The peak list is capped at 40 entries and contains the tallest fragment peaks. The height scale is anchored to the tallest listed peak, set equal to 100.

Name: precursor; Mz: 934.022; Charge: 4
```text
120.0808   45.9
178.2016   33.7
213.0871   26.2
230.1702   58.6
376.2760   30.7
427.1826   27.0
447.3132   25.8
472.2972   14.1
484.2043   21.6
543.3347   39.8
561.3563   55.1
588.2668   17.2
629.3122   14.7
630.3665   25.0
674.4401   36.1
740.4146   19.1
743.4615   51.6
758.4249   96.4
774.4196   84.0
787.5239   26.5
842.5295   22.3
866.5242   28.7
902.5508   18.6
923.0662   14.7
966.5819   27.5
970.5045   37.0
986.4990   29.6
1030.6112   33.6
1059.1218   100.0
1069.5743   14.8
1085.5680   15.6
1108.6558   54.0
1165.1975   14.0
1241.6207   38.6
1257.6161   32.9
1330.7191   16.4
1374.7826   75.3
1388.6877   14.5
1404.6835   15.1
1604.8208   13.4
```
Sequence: [TMT6plex]-ELASQP[Oxidation]DVDGFLVGGASLK[TMT6plex]PEFVDIINAK[TMT6plex]
ID confidence: 65%
Precursor neutral mass: 3732.059 Da
Fragment matches:
```text
120.0808   45.9 = imm(F)
178.2016   33.7 = ?
213.0871   26.2 = ?
230.1702   58.6 = whole tag
376.2760   30.7 = y1
427.1826   27.0 = ?
447.3132   25.8 = y2
472.2972   14.1 = b2
484.2043   21.6 = ?
543.3347   39.8 = b3
561.3563   55.1 = y3
588.2668   17.2 = internal PEFVD
629.3122   14.7 = ?
630.3665   25.0 = b4
674.4401   36.1 = y4
740.4146   19.1 = b5-H2O
743.4615   51.6 = ?
758.4249   96.4 = b5
774.4196   84.0 = ?
787.5239   26.5 = y5
842.5295   22.3 = ?
866.5242   28.7 = y11++
902.5508   18.6 = y6
923.0662   14.7 = y12++
966.5819   27.5 = y13++
970.5045   37.0 = ?
986.4990   29.6 = b7
1030.6112   33.6 = y15++
1059.1218   100.0 = y16++
1069.5743   14.8 = ?
1085.5680   15.6 = b8
1108.6558   54.0 = y17++
1165.1975   14.0 = y18++
1241.6207   38.6 = ?
1257.6161   32.9 = b10
1330.7191   16.4 = ?
1374.7826   75.3 = y10
1388.6877   14.5 = ?
1404.6835   15.1 = b11
1604.8208   13.4 = ?
```

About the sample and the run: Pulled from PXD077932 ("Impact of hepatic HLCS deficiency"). Biological source: Mus musculus. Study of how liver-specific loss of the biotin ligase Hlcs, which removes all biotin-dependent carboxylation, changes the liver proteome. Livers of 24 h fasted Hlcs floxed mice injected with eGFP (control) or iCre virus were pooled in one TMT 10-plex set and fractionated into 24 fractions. Recorded for this sample: run type: fraction series; material: liver; genotype: Hlcs floxed; time: 24 h fasted; tmt mix: eGFP-injected control and iCre-injected Hlcs liver knockout; fraction: 9. Cleaved with trypsin. Mass spectrometer: Orbitrap Fusion Lumos. Fragmentation method: HCD.